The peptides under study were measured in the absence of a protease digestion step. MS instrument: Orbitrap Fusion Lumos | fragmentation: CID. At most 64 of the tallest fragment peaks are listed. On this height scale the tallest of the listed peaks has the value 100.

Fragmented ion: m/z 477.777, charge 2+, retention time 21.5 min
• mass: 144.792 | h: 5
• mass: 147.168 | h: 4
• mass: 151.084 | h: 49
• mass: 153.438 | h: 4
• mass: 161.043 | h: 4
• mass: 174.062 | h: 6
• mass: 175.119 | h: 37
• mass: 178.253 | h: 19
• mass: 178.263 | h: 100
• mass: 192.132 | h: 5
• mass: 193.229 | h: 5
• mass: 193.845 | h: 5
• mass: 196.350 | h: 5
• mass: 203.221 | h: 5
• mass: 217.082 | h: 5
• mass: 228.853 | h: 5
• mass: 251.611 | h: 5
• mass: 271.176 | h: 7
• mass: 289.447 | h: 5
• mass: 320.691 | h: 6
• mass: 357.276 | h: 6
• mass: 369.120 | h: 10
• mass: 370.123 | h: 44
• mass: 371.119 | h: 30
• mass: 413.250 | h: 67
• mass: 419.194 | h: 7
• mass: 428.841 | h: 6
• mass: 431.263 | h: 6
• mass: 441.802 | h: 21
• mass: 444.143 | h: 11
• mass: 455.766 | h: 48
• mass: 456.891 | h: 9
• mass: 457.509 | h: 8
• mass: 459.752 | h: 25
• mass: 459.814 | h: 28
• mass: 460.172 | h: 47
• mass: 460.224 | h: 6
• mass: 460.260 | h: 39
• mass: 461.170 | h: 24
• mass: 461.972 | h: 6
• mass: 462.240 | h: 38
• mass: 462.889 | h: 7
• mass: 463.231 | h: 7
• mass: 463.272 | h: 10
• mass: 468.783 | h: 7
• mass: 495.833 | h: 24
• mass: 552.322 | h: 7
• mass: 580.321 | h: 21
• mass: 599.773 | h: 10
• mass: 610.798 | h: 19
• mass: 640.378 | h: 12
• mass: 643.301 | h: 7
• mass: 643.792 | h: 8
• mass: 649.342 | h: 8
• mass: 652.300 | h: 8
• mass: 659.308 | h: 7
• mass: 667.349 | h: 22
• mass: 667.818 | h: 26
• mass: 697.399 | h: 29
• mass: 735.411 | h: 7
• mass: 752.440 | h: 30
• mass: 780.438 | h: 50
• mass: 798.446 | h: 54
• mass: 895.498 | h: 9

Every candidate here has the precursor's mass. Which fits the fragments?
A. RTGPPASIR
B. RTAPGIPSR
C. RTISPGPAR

Best fit: A
Ion matches (b and y): 8 for A, 4 for B and 4 for C.

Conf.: almost certain, 99%
Peak annotations: 175.119 (y1), 271.176 (y2-NH3), 320.691 (y6^2), 552.322 (a6), 580.321 (b6), 640.378 (y6), 649.342 (b7-H2O), 667.349 (b7), 697.399 (y7), 752.440 (a8), 780.438 (b8), 798.446 (y8)